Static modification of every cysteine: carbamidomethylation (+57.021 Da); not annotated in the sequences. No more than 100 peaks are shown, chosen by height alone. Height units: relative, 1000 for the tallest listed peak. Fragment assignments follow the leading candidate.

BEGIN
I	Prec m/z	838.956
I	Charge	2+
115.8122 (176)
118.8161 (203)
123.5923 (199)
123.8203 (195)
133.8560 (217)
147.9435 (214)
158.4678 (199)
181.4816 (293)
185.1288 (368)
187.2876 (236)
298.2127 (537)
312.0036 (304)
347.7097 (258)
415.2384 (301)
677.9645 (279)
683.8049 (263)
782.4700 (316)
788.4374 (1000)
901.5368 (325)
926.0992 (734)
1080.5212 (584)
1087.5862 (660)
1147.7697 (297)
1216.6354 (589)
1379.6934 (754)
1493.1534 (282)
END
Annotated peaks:
  788.4374 y6
  901.5368 y7 +L
  1087.5862 y9 +DA
  1216.6354 y10 +E
  1379.6934 y11 +Y
  185.1288 b2 +AL
  298.2127 b3 +L
Plausible peptides:
1) ALLYEDALYTVLHR [high, 90%]
Molecular formula: C78H121N19O22
Explained intensity: 43%
Cleavages seen: 6 of 13
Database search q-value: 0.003
Taxon: Homo sapiens
Measured neutral mass: 1675.897 Da

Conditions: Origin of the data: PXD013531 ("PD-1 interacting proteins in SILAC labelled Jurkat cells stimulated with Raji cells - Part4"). The analysed material came from Homo sapiens. Experimental condition: strain: Jurkat T cells with heavy-labelled Raji B cells; material: PD-1-OST affinity-purified complexes from cell lysate; extract: Strep-Tactin affinity purification. Digestion: trypsin. Acquisition was done on Orbitrap Fusion Lumos. Note that fragments of known charge are reported as if singly charged.